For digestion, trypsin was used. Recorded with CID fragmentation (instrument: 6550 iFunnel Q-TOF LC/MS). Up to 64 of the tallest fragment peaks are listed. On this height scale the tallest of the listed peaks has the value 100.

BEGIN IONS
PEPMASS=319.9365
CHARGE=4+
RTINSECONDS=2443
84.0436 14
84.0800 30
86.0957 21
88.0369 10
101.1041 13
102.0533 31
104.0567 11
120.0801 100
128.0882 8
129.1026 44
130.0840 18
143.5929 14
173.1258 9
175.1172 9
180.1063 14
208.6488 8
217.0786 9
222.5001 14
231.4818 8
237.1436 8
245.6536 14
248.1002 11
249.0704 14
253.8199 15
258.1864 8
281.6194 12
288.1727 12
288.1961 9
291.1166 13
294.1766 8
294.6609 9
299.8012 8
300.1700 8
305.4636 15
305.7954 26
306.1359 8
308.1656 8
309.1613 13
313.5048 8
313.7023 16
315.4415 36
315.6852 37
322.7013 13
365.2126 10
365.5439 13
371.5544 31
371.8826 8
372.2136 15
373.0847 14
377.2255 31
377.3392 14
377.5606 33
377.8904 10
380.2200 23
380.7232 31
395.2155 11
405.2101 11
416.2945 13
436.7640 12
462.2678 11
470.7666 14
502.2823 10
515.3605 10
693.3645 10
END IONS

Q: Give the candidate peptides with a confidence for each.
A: FKEIDEVIKR (prob. 0.99)

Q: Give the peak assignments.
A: immonium E-H2O at 84.0436, immonium K-NH3 at 84.0800, immonium L/I at 86.0957, immonium E at 102.0533, immonium F at 120.0801, y1 at 175.1172, y3++ at 208.6488, y6+++ at 253.8199, y4++ at 258.1864, b5-H2O++ at 308.1656, y5-H2O++ at 313.7023, p-NH3++++ at 315.6852, y5++ at 322.7013, y9+++ at 377.2255, y9+++ M+1 at 377.5606, y6++ at 380.2200, b3 at 405.2101, y3 at 416.2945, y7++ at 436.7640, y4 at 515.3605

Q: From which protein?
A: aldehyde dehydrogenase (NAD(+)) (L484_014994, W9RMT5, Morus notabilis), residues 455 to 464.

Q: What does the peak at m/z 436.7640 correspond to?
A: Ion y7++ is the peak at m/z 436.7640: the last 7 residues (IDEVIKR), charge 2+.

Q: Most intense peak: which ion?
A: m/z 120.0801 is assigned as immonium F, that is, the immonium ion of phenylalanine.